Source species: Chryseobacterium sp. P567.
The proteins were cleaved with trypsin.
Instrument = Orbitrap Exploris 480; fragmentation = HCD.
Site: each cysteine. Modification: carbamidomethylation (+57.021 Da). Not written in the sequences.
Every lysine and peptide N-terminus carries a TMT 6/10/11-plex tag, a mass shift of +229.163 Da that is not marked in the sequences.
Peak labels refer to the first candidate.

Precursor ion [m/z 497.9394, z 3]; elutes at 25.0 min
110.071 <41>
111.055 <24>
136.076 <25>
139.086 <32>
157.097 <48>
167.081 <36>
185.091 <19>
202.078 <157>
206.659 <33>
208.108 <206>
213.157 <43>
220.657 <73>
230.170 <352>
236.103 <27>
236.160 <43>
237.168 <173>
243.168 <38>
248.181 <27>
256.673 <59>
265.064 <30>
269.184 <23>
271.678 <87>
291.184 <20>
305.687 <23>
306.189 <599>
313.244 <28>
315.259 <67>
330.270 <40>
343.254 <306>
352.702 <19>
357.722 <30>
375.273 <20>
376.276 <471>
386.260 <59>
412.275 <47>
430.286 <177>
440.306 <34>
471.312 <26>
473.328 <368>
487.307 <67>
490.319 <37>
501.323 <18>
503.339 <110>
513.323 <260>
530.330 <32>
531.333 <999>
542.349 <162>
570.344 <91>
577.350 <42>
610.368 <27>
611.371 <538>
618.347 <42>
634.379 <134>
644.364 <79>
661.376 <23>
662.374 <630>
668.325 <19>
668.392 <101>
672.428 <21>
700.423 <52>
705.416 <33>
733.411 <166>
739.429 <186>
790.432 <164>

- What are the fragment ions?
  376.276 (y1 +K), 473.328 (y2 +P), 237.168 (y2 2+), 542.349 (y3 +S(-18.01)), 271.678 (y3 2+), 343.254 (b1 +I), 430.286 (b2 +S), 531.333 (b3 +T), 662.374 (b4 +M), 733.411 (b5 +A), 790.432 (b6 +G), 412.275 (b2-H2O), 513.323 (b3-H2O), 644.364 (b4-H2O), 315.259 (a1), 503.339 (a3), 634.379 (a4), 705.416 (a5), 139.086 (S(-18.01)P-CO internal), 167.081 (S(-18.01)P internal), 230.170 (whole tag)

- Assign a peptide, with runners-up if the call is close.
  ISTMAGCS(-18.01)PK (prob. 90%)

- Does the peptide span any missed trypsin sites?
  Missed cleavages: none.

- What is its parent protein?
  Iron-sulfur cluster carrier protein (EG352_10070, A0AAD0YW93, Chryseobacterium indologenes), residues 357 to 366; the same sequence is also encoded elsewhere (other genes: 1).

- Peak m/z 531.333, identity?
  m/z: 531.333 | Ion: b3 | Description: the first 3 residues (IST), charge 1+